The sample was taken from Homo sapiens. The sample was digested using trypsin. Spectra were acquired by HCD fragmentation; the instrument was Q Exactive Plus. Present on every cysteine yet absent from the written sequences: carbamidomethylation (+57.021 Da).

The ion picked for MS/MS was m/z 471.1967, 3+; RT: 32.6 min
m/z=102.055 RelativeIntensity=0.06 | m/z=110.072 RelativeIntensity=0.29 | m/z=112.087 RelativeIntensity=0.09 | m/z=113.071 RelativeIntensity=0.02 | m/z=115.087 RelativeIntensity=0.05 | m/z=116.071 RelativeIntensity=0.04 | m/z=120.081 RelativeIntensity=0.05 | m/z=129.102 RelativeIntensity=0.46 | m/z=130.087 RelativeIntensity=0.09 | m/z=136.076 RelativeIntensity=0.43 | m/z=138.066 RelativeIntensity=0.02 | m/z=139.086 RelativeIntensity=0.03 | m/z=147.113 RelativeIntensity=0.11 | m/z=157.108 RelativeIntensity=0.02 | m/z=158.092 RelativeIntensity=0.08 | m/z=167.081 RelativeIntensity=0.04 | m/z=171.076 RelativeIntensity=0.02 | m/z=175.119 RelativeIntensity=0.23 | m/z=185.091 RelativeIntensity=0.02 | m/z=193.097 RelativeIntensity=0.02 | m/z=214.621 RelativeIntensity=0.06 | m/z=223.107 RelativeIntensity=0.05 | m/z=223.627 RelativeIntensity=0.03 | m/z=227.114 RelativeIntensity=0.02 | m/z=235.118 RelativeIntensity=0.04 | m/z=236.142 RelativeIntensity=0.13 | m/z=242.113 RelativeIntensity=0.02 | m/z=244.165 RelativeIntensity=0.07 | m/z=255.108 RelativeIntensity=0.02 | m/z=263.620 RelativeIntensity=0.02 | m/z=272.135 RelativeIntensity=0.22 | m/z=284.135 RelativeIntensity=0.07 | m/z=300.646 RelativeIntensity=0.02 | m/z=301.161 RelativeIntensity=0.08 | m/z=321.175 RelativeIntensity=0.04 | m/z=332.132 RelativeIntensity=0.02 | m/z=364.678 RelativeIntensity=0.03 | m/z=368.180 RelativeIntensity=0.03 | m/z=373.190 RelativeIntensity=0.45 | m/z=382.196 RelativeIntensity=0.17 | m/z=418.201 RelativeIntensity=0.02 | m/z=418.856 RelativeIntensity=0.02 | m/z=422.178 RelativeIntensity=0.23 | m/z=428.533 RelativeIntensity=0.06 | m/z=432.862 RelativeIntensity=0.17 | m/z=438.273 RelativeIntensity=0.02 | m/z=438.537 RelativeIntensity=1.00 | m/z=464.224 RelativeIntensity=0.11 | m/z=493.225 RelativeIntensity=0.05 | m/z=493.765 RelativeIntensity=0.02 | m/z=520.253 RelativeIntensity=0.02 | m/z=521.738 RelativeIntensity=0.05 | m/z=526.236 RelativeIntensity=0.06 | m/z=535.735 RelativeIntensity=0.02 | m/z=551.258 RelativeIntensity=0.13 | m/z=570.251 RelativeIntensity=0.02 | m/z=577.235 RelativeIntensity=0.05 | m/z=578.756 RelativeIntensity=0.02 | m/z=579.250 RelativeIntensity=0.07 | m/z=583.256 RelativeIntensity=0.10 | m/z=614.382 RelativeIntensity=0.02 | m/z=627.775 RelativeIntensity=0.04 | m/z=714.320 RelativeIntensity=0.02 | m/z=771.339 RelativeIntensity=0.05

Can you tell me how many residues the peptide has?
The peptide has 11 residues.

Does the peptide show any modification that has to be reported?
Yes, the peptide carries phosphorylation on S10.

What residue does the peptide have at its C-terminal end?
It is arginine (R).

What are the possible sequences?
RDRDGYSYGS[+79.9663]R (prob. 99%)

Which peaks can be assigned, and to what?
438.537 = parent-H3PO4^3 | 136.076 = imm Y | 175.119 = y(1) | 272.135 = b(2) | 551.258 = y(5)-H3PO4 | 464.224 = y(4)-H3PO4 | 583.256 = b(5)-NH3 | 112.087 = imm R-NH3 | 301.161 = y(3)-H3PO4 | 158.092 = y(1)-NH3 | 579.250 = y(10)-H3PO4^2 | 214.621 = b(3)^2 | 526.236 = b(4)-NH3 | 771.339 = y(7)-H3PO4 | 521.738 = y(9)-H3PO4^2 | 157.108 = y(1)-H2O | 570.251 = b(10)-H3PO4^2 | 263.620 = b(4)-NH3^2 | 535.735 = b(9)^2 | 300.646 = b(5)^2 | 714.320 = y(6)-H3PO4 | 255.108 = b(2)-NH3

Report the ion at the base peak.
m/z 438.537 is assigned as parent-H3PO4^3, that is, the whole peptide after loss of phosphoric acid.